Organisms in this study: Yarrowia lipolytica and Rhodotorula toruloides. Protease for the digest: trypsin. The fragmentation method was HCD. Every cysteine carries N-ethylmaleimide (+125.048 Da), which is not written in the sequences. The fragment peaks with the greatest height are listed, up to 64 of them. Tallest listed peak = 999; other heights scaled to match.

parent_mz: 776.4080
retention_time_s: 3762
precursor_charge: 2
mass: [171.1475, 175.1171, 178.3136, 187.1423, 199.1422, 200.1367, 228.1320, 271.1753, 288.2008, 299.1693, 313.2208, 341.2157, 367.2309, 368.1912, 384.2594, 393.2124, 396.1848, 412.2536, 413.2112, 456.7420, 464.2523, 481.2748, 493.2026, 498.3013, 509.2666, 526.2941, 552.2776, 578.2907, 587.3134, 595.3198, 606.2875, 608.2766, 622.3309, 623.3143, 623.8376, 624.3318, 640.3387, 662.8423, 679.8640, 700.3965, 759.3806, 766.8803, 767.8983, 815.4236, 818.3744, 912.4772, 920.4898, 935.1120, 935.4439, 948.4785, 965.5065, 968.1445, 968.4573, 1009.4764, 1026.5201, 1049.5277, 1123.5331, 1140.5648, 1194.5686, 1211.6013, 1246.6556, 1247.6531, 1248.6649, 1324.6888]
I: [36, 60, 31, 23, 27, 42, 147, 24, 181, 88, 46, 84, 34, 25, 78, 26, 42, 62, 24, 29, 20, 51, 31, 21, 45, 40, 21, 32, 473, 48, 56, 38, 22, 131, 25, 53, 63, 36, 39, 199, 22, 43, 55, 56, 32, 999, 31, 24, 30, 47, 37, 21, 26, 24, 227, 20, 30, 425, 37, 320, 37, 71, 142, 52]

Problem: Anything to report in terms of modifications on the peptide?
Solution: No modification to report.

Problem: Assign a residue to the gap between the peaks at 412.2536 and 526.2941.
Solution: With a residue mass of 114.0429, asparagine (N) matches the gap of 114.0405.

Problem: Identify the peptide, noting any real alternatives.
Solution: GGILANNPDLPSDLR
Match probability: 99%

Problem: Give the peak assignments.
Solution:
y1	175.1171
a3	200.1367
b3	228.1320
y2-NH3	271.1753
y2	288.2008
internal LAN	299.1693
a4	313.2208
b4	341.2157
a5	384.2594
b5	412.2536
internal LANN	413.2112
y8^2	456.7420
a6	498.3013
b6-NH3	509.2666
b6	526.2941
y5	587.3134
b7-H2O	622.3309
b7-NH3	623.3143
b7	640.3387
y12^2	662.8423
y6	700.3965
precursor-NH3^2	767.8983
y7	815.4236
y8	912.4772
b10-NH3	948.4785
b10	965.5065
y9-NH3	1009.4764
y9	1026.5201
y10-NH3	1123.5331
y10	1140.5648
y11-NH3	1194.5686
y11	1211.6013
y12	1324.6888

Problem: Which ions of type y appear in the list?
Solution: y1, y2, y5, y6, y7, y8, y9, y10, y11 and y12.

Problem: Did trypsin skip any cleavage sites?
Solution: There are none.